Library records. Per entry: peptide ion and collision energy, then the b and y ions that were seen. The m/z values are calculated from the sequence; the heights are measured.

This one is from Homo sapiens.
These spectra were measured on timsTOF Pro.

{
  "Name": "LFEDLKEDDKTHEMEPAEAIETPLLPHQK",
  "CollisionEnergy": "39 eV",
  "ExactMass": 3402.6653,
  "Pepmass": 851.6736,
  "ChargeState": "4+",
  "moz": [275.171,416.756,467.279,505.229,509.283,531.801,618.313,622.367,735.451,800.878,832.504,930.920,933.552,1014.965,1035.520,1062.594,1079.486,1105.505,1115.004,1171.547,1175.678,1236.068,1286.592,1391.660],
  "I": [75.6,54.6,100.0,12.8,89.6,12.8,74.4,62.8,43.0,38.4,67.4,24.4,70.9,32.6,76.8,27.9,43.0,32.6,14.0,31.4,12.8,26.7,29.1,11.6],
  "ion": ["y2","y7++","y8++","b4","y4","y9++","b5","y5","y6","b13++","y7","b15++","y8","b17++","y18++","y9","b18++","b9","b19++","b20++","y10","b21++","b22++","b24++"]
}

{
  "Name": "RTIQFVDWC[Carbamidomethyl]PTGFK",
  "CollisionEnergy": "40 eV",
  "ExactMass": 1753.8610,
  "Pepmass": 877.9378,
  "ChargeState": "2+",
  "moz": [294.181,351.203,371.240,452.250,499.299,549.303,646.367,709.334,745.436,860.462,895.413,1010.440,1046.542,1109.508,1206.572,1256.577,1404.673],
  "I": [16.1,38.5,19.6,7.7,39.2,100.0,42.7,42.0,42.0,92.3,61.5,38.5,23.1,8.4,23.1,17.5,7.0],
  "ion": ["y2","y3","b3","y4","b4","y5","b5","y6","b6","b7","y7","y8","b8","y9","b9","y10","b11"]
}

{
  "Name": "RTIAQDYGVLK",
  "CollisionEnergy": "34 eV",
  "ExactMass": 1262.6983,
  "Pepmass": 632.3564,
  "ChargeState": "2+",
  "moz": [258.156,260.197,359.265,371.240,416.287,442.277,570.336,579.350,685.363,694.377,822.436,848.426,893.473,905.448,1004.516,1006.557,1107.604,1117.600],
  "I": [7.0,47.3,14.6,12.7,24.0,15.6,43.2,37.1,100.0,12.3,9.2,17.2,11.1,50.4,48.4,11.5,5.1,18.8],
  "ion": ["b2","y2","y3","b3","y4","b4","b5","y5","b6","y6","y7","b7","y8","b8","b9","y9","y10","b10"]
}

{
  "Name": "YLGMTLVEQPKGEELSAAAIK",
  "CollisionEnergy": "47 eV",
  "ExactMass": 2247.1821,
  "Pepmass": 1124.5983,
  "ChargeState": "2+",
  "moz": [260.197,334.176,473.308,560.340,566.264,673.424,778.417,802.467,988.531,1035.518,1116.626],
  "I": [44.4,51.4,16.7,100.0,52.8,48.6,30.6,62.5,13.9,59.7,27.8],
  "ion": ["y2","b3","y5","y6","b5","y7","b7","y8","y10","b9","y11"]
}

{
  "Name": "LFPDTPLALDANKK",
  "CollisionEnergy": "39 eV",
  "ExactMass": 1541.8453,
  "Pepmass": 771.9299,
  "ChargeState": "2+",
  "moz": [460.288,575.315,688.399,759.436,872.520,969.573,1070.620,1185.647,1282.700],
  "I": [9.1,38.0,9.9,47.1,100.0,33.1,39.7,20.7,34.7],
  "ion": ["y4","y5","y6","y7","y8","y9","y10","y11","y12"]
}

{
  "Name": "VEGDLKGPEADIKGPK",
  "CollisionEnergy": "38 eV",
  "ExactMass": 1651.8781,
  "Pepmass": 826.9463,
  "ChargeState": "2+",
  "moz": [401.167,429.282,514.251,542.366,642.346,657.393,699.367,925.463,954.525,996.500,1011.547,1111.527,1139.642],
  "I": [98.3,58.6,67.2,48.3,96.5,60.4,100.0,41.4,17.2,17.2,20.7,89.6,94.8],
  "ion": ["b4","y4","b5","y5","b6","y6","b7","b9","y9","b10","y10","b11","y11"]
}

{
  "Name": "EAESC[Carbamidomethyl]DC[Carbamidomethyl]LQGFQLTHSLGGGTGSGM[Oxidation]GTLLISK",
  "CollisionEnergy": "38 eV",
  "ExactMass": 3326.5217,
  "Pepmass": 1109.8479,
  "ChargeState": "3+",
  "moz": [234.145,330.130,347.229,417.162,460.313,540.292,573.397,577.192,647.837,676.348,692.219,731.466,776.406,844.935,852.250,895.459,935.523,952.001,965.334,988.927,1016.031,1022.555,1074.460,1093.392,1118.076,1124.984,1182.105,1238.647,1299.039,1351.689,1425.541,1499.707],
  "I": [34.4,46.2,37.6,70.9,70.9,12.9,28.0,10.8,94.6,14.0,53.8,50.5,64.5,100.0,30.1,49.5,22.6,26.9,29.0,12.9,40.9,10.8,10.8,26.9,52.7,49.5,14.0,10.8,24.7,10.8,23.7,50.5],
  "ion": ["y2","b3","y3","b4","y4","y11++","y5","b5","y14++","y15++","b6","y7","y17++","y18++","b7","y19++","y9","y20++","b8","b17++","y21++","y10","b20++","b9","y23++","b21++","y24++","y25++","b25++","y15","b12","y29++"]
}

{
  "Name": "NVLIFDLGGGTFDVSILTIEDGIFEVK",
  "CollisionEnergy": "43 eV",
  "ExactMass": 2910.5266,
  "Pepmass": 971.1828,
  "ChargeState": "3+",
  "moz": [246.181,327.203,375.224,440.287,468.737,522.292,525.279,587.355,632.345,692.398,702.382,807.425,815.466,872.488,929.509,936.467,986.531,992.020,1020.530,1049.041,1049.551,1087.578,1105.583,1150.599,1163.097,1234.647,1236.631,1263.683,1349.674,1376.767,1535.774],
  "I": [46.1,53.2,77.3,68.8,55.3,78.7,19.9,29.1,57.5,41.1,48.2,27.7,66.0,8.5,25.5,100.0,7.8,29.8,40.4,7.1,24.8,15.6,36.9,97.9,20.6,24.1,15.6,15.6,22.0,23.4,14.2],
  "ion": ["y2","b3","y3","b4","y8++","y4","y9++","b5","y11++","y6","b6","y7","b7","b8","b9","y8","b10","y18++","y19++","y20++","y9","b11","y21++","y10","y22++","b12","y23++","y11","b13","y12","b15"]
}

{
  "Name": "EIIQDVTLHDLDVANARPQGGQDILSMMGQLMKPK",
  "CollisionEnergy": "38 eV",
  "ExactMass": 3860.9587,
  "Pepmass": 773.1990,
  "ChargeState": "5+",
  "moz": [243.134,244.166,356.218,372.261,401.236,466.756,484.277,503.301,532.277,575.793,582.798,599.304,616.385,632.335,639.340,688.877,696.854,698.372,744.444,746.388,746.390,801.465,810.419,874.447,931.470,932.506,952.497,979.997,1001.024,1058.047,1063.546,1065.053,1093.564,1093.566,1122.074,1150.578,1150.587,1164.589,1186.104,1186.106,1235.640,1243.617,1263.662,1293.153,1349.696,1356.701,1392.701,1400.217],
  "I": [15.7,30.5,15.7,45.3,18.0,10.9,16.3,42.9,16.9,43.8,9.5,10.4,19.5,35.5,18.3,10.4,17.7,6.2,36.1,5.9,3.0,100.0,13.6,14.8,3.3,28.4,20.4,13.6,21.6,4.1,14.8,10.4,6.2,16.0,3.0,40.8,48.5,13.9,13.0,8.3,19.5,16.6,6.5,6.8,9.5,14.2,5.9,20.7],
  "ion": ["b2","y2","b3","y3","y7++","y8++","b4","y4","y9++","y10++","b10++","b5","y5","y11++","b11++","y12++","b12++","b6","y6","b13++","y13++","y7","y14++","b16++","y17++","y8","b17++","y18++","b18++","y19++","y9","b19++","b20++","y20++","b21++","y10","y21++","b10","b22++","y22++","y23++","b23++","y11","y24++","y25++","b25++","b12","b26++"]
}